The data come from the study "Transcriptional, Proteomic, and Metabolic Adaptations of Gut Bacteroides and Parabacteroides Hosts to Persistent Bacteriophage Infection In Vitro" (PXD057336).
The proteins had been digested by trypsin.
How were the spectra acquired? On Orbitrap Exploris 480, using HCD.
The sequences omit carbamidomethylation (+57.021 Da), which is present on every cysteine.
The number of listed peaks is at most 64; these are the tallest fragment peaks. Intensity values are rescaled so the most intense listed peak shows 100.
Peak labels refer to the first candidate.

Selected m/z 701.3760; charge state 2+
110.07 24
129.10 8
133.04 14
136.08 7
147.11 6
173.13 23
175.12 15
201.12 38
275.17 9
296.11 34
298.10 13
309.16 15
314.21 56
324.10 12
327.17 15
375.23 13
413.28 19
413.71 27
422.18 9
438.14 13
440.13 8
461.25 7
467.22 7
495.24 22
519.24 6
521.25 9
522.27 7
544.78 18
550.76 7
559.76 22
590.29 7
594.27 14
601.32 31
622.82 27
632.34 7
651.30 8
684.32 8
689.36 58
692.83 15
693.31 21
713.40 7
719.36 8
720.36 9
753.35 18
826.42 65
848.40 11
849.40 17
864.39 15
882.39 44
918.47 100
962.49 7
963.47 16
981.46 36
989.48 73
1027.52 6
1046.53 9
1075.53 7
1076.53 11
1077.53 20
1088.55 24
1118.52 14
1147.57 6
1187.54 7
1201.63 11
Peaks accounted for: 175.12 y1 +R, 375.23 y3 +TV, 632.34 y6 +AAD, 689.36 y7 +G, 826.42 y8 +H, 413.71 y8++, 989.48 y9 +Y, 495.24 y9++, 1088.55 y10 +V, 544.78 y10++, 1201.63 y11 +L, 601.32 y11++, 201.12 b2 +SI, 314.21 b3 +L, 413.28 b4 +V, 713.40 b6 +YH, 1027.52 b10, 173.13 a2, 110.07 immonium H, 136.08 immonium Y
Suggested sequence: SILVYHGAADTVR
How sure: 0.99
Modifications: none
Precursor mass error: -2.7 ppm
Matched intensity: 45%
Bond coverage: 8 of 12
Measured neutral mass: 1400.737 Da
Likely co-fragmented peptide: CYNIETVEDQK/2 at m/z 699.81, with 147.11 y1, 275.17 y2, 324.10 b2, 438.14 b3, 519.24 y4, 719.36 y6, 848.40 y7, 1075.53 y9